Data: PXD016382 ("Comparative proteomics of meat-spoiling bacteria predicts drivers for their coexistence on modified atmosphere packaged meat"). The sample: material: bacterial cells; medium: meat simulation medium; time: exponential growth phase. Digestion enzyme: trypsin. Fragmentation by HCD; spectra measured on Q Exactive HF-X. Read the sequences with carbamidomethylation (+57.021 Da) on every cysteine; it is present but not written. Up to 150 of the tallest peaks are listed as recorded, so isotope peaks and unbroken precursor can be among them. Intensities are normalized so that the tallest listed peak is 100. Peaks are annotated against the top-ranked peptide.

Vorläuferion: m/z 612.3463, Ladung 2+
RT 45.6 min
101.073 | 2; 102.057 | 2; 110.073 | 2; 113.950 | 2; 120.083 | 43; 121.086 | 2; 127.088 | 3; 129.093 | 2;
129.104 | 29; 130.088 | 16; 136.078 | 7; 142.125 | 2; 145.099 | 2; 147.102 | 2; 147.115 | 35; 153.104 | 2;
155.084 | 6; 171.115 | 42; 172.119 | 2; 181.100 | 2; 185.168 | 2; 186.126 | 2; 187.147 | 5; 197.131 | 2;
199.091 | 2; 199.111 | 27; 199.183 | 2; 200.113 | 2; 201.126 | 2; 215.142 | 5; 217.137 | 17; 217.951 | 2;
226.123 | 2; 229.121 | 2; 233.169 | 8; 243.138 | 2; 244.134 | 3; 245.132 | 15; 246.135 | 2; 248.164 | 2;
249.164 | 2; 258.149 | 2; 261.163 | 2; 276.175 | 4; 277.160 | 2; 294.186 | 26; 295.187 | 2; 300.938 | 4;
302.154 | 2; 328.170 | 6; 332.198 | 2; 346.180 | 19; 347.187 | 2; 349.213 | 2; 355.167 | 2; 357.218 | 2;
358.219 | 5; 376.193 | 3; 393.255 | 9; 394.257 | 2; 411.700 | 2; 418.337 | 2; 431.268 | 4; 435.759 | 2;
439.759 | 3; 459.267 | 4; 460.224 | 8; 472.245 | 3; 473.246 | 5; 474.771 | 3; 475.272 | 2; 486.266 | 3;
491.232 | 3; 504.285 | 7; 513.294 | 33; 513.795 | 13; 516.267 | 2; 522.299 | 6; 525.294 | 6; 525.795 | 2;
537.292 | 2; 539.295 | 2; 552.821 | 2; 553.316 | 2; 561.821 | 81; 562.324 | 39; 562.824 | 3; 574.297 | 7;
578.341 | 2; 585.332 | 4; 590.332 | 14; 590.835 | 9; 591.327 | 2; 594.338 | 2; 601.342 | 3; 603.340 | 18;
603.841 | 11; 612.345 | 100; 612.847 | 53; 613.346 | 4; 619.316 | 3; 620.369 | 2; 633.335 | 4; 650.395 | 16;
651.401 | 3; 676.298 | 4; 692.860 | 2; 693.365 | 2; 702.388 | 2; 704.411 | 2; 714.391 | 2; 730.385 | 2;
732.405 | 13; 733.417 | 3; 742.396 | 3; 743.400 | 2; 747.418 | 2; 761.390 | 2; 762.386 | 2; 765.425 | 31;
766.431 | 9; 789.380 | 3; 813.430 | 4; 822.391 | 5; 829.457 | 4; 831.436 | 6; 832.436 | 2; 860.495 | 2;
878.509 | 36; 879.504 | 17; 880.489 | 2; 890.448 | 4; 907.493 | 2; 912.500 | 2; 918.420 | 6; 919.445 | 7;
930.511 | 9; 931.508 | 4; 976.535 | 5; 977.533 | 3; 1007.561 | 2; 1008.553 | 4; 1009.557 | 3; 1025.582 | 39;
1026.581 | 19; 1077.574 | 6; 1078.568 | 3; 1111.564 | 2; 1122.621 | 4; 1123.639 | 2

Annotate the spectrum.
- y1 +K, 147.115
- y2 +F, 294.186
- y3 +V, 393.255
- y4 +E, 522.299
- y5 +K, 650.395
- y6 +D, 765.425
- y7 +L, 878.509
- y7(2+), 439.759
- y8 +F, 1025.582
- y8(2+), 513.294
- y9(2+) +P, 561.821
- b2 +TP, 199.111
- b3 +F, 346.180
- b4 +L, 459.267
- b5 +D, 574.297
- b6 +K, 702.388
- b7 +E, 831.436
- b8 +V, 930.511
- b9 +F, 1077.574
- b9(2+), 539.295
- y1-H2O, 129.104
- y1-NH3, 130.088
- y2-H2O, 276.175
- y2-NH3, 277.160
- y4-H2O, 504.285
- y6-H2O, 747.418
- y7-H2O, 860.495
- y8-H2O, 1007.561
- y8-NH3, 1008.553
- y9-H2O(2+), 552.821
- b2-H2O, 181.100
- b3-H2O, 328.170
- b7-H2O, 813.430
- b8-H2O, 912.500
- a2, 171.115
- precursor-H2O(2+), 603.340
- precursor(2+), 612.345
- int(LD-CO), 201.126
- int(PF-CO), 217.137
- int(LD), 229.121
- int(FL-CO), 233.169
- int(DK), 244.134
- int(PF), 245.132
- int(KE), 258.149
- int(FL), 261.163
- int(LDK), 357.218
- int(PFL), 358.219
- int(FLD), 376.193
- int(DKEV), 472.245
- int(PFLD), 473.246
- int(LDKE), 486.266
- int(PFLDK), 601.342
- int(PFLDKE), 730.385
- imm. E, 102.057
- imm. F, 120.083
- imm. F isotope, 121.086
- a2 isotope, 172.119
- b2 isotope, 200.113
- int(PF) isotope, 246.135
- y2 isotope, 295.187
- b3 isotope, 347.187
- y3 isotope, 394.257
- y8(2+) isotope, 513.795
- y9(2+) isotope, 562.324
- y9(2+) 2nd isotope, 562.824
- precursor-H2O(2+) isotope, 603.841
- precursor(2+) isotope, 612.847
- precursor(2+) 2nd isotope, 613.346
- y5 isotope, 651.401
- y6 isotope, 766.431
- b7 isotope, 832.436
- b8 isotope, 931.508
- y8-NH3 isotope, 1009.557
- y8 isotope, 1026.581
- b9 isotope, 1078.568

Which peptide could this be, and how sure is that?
TPFLDKEVFK
Match confidence: 99%

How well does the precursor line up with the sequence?
We calculate m/z 612.3372, so the error is +14.9 ppm.

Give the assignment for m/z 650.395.
The m/z 650.395 peak is y5, meaning the last 5 residues (KEVFK), charge 1+.